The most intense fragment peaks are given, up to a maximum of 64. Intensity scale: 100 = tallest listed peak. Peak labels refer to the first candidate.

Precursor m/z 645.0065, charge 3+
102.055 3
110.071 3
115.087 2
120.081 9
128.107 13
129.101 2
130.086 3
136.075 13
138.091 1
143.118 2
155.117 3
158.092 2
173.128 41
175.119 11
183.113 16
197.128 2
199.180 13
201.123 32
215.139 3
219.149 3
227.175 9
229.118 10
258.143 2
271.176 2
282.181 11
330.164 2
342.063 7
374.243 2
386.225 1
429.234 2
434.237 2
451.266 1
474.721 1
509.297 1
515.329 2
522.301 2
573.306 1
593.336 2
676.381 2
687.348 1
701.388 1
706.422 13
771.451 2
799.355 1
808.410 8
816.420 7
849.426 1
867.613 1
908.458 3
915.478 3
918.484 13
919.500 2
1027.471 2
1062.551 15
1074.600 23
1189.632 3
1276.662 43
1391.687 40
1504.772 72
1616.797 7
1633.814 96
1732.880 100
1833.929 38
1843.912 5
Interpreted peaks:
102.06 → imm. E
136.08 → imm. Y
158.09 → y1-NH3
173.13 → a2
175.12 → y1
183.11 → b2-H2O
201.12 → b2
229.12 → int VE
271.18 → y2-NH3
282.18 → b3-H2O
330.16 → int TVE
429.23 → b4
434.24 → y3-NH3
451.27 → y3
522.30 → y4
593.34 → y5
687.35 → y12-H2O(2+)
706.42 → y6
808.41 → y14-H2O(2+)
908.46 → y16-H2O(2+)
1074.60 → y9
1189.63 → y10
1276.66 → y11
1391.69 → y12
1504.77 → y13
1616.80 → y14-NH3
1633.81 → y14
1732.88 → y15
1833.93 → y16
Call: VTVELDSDRPDLAAYLR
P(correct): 0.99
Mods: none; Chemical formula: C84H137N23O29; Calculated monoisotopic mass: 1931.9953 Da; Matched intensity: 80%; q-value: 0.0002

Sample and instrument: The sample was taken from Danio rerio. 25 larval heads lysed in LYSE buffer with beads and sonication; iST kit (PreOmics) digestion; C18 nano-LC (Ultimate 3000 RSLCnano) on Q Exactive, HCD; MaxQuant label-free quantification. Sample details: material: larval heads. Cleaved with trypsin. Analysis was carried out on Q Exactive. Multiply charged fragments may be listed at their singly charged m/z, since the data were charge-deconvoluted.